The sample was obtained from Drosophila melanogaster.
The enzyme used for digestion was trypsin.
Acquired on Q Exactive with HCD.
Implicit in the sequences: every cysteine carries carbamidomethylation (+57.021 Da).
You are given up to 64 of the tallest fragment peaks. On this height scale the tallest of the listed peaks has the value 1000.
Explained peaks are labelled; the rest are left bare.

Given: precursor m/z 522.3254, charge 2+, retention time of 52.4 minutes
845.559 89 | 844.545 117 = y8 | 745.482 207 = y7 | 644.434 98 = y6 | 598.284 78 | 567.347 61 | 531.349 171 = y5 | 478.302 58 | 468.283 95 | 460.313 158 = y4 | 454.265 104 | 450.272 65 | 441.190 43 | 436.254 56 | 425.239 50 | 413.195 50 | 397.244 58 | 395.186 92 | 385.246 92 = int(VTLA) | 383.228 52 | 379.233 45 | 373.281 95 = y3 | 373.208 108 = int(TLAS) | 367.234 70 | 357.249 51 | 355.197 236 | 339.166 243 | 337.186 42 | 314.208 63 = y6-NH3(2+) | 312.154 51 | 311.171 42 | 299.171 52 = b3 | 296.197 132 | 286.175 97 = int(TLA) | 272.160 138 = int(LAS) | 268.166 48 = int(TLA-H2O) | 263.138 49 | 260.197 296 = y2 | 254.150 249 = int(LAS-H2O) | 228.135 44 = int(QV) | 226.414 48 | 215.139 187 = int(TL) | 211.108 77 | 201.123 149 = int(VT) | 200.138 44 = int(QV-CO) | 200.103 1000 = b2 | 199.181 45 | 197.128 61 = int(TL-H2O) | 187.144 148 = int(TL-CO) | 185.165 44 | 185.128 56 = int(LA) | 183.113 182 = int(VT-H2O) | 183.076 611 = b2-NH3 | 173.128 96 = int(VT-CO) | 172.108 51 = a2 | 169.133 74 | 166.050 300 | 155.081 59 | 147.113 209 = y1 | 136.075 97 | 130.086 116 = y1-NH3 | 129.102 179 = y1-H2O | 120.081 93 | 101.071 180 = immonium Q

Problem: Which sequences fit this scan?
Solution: AQVTLASILK
Reliability: 99%

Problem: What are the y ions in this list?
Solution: y1, y2, y3, y4, y5, y6, y7 and y8.

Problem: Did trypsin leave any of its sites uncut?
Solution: No site was missed.

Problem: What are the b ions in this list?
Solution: b2 and b3.